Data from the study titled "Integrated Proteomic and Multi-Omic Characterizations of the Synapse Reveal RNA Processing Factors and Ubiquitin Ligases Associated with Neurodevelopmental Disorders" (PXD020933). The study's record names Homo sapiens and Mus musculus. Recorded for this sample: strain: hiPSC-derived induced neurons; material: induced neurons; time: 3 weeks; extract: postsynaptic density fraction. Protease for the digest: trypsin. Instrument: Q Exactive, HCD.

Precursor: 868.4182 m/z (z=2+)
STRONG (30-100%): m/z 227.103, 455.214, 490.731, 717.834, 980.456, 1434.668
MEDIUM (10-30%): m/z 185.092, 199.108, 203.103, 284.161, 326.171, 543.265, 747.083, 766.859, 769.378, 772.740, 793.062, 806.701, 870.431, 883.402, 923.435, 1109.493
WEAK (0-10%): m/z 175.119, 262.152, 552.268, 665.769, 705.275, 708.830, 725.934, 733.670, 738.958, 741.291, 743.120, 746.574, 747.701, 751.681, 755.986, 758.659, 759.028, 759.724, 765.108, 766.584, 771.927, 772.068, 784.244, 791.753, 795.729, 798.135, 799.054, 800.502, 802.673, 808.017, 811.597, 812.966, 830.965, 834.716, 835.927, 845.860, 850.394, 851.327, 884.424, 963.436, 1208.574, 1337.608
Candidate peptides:
  TTVPEVEPPQDSH[+57.0215]SR: 75%
  anything else: 25%
Precursor neutral mass: 1734.822 Da
Peak labels: y1 = 175.119, y2 = 262.152, y4 = 543.265, y7 = 883.402, y8 = 980.456, y8++ = 490.731, y9 = 1109.493, y10 = 1208.574, y11 = 1337.608, y12 = 1434.668, y12++ = 717.834, b2 = 203.103, y8-NH3 = 963.436, y12-H2O++ = 708.830, b2-H2O = 185.092, b3-H2O = 284.161, int PE-CO = 199.108, int PE = 227.103, int VPE = 326.171, int PEVE = 455.214, int PEVEP = 552.268